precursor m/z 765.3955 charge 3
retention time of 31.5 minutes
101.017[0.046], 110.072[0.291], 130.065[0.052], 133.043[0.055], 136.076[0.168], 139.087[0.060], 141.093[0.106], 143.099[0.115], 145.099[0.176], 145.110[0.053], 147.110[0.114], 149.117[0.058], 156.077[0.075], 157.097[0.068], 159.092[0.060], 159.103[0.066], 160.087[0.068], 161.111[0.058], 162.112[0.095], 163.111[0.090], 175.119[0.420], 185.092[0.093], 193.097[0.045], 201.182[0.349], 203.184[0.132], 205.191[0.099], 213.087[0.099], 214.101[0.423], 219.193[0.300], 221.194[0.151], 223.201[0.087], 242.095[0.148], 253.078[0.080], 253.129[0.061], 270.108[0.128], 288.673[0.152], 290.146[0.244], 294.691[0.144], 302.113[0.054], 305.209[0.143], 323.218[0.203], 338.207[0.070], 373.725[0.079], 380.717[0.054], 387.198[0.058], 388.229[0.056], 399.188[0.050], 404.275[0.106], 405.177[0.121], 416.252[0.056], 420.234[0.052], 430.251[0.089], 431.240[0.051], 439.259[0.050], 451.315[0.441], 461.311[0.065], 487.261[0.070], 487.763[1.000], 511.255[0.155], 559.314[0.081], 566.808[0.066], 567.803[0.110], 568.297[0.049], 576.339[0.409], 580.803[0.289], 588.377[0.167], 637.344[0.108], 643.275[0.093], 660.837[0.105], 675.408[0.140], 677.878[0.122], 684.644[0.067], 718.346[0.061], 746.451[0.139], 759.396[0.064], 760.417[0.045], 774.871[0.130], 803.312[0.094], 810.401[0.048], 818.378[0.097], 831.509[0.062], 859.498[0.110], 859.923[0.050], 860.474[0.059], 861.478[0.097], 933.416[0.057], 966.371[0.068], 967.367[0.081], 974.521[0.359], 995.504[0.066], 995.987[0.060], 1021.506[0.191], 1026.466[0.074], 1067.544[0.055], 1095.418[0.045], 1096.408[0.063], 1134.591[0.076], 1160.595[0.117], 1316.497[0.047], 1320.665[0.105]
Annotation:
m/z 451.315: y1
m/z 588.377: y2
m/z 294.691: y2++
m/z 675.408: y3
m/z 338.207: y3++
m/z 746.451: y4
m/z 373.725: y4++
m/z 861.478: y5
m/z 431.240: y5++
m/z 1021.506: y6
m/z 511.255: y6++
m/z 1134.591: y7
m/z 567.803: y7++
m/z 1320.665: y8
m/z 660.837: y8++
m/z 718.346: y9++
m/z 859.923: y12++
m/z 461.311: b1
m/z 576.339: b2
m/z 288.673: b2++
m/z 760.417: b4
m/z 380.717: b4++
m/z 859.498: b5
m/z 430.251: b5++
m/z 974.521: b6
m/z 487.763: b6++
m/z 1160.595: b7
m/z 580.803: b7++
m/z 637.344: b8++
m/z 774.871: b10++
m/z 810.401: b11++
m/z 559.314: b2-NH3
m/z 759.396: precursor-H2O+++
m/z 157.097: internal PS-CO
m/z 185.092: internal PS
m/z 213.087: internal DP
m/z 302.113: internal N[+0.9840]W
m/z 399.188: internal DPSV
m/z 110.072: immonium H
m/z 133.043: immonium C(cam)
m/z 159.092: immonium W
Interpretation: [+304.2054]-RDPSVN[+0.9840]WIC[+57.0215]DASHK[+304.2054] - 99%
Theoretical neutral mass: 2293.1735 Da
Error: -3.8 ppm
Intensity explained: 49%
Backbone bonds with an ion: 12 of 13
From protein: Ribosomal protein L15 (C7M84_003377, A0A423TN92)
Species: Penaeus vannamei
Observed mass: 2293.165 Da

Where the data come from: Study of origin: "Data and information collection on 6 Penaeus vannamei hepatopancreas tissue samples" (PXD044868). The sample was sourced from Penaeus vannamei. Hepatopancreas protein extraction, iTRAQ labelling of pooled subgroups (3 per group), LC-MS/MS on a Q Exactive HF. Experimental condition: material: hepatopancreas; treatment: white spot syndrome virus infection; time: 12 h post infection. Proteins were digested with trypsin. The spectra were recorded on Q Exactive HF.